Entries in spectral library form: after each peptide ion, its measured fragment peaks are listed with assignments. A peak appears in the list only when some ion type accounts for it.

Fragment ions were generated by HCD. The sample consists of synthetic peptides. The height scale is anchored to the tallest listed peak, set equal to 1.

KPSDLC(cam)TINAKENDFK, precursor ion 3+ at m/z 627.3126
120.081 / 0.24 [imm F], 129.102 / 1.00 [y_1-H2O], 130.086 / 0.22 [y_1-NH3],
133.043 / 0.16 [imm C(cam)], 147.113 / 0.40 [y_1], 157.097 / 0.05 [b_3++],
185.092 / 0.07 [int(PS)], 200.139 / 0.06 [int(AK)], 209.129 / 0.07 [b_2-NH3],
226.155 / 0.18 [b_2], 262.086 / 0.06 [int(C(cam)T)], 276.172 / 0.07 [y_2-H2O],
282.109 / 0.07 [int(PSD-H2O)], 294.181 / 0.89 [y_2], 300.119 / 0.32 [int(PSD)],
341.108 / 0.06 [int(END-H2O)], 359.120 / 0.06 [int(END)], 409.208 / 0.05 [y_3],
410.204 / 0.05 [b_4-H2O], 413.203 / 0.19 [int(PSDL)], 426.213 / 0.06 [y_7++],
428.213 / 0.11 [b_4], 443.225 / 0.06 [int(NAKE)], 483.237 / 0.05 [y_8++],
487.215 / 0.10 [int(KEND)], 523.249 / 0.19 [y_4], 541.299 / 0.18 [b_5],
573.230 / 0.09 [int(PSDLC(cam))], 590.302 / 0.05 [y_10++], 606.311 / 0.05 [b_11-NH3++],
621.307 / 0.05 [prec-H2O+++], 621.639 / 0.08 [prec-NH3+++], 634.280 / 0.14 [y_5-H2O],
652.294 / 0.34 [y_5], 670.322 / 0.07 [y_11++], 670.829 / 0.07 [b_12-NH3++],
679.335 / 0.06 [b_12++], 701.329 / 0.17 [b_6], 726.863 / 0.05 [y_12++],
727.365 / 0.05 [b_13-H2O++], 780.388 / 0.27 [y_6], 784.367 / 0.18 [y_13++],
785.369 / 0.19 [b_14-NH3++], 793.874 / 0.13 [b_14++], 794.380 / 0.14 [b_14++ M+1],
802.375 / 0.36 [b_7], 819.375 / 0.07 [y_14-NH3++], 827.891 / 0.11 [y_14++],
851.427 / 0.25 [y_7], 867.903 / 0.05 [y_15-NH3++], 876.418 / 0.23 [y_15++],
897.452 / 0.07 [b_8-H2O], 915.458 / 0.15 [b_8], 948.441 / 0.17 [y_8-NH3],
965.469 / 0.46 [y_8], 1029.495 / 0.07 [b_9], 1078.546 / 0.10 [y_9],
1100.541 / 0.10 [b_10], 1179.606 / 0.10 [y_10], 1339.642 / 0.08 [y_11]
Estimated confidence: 99%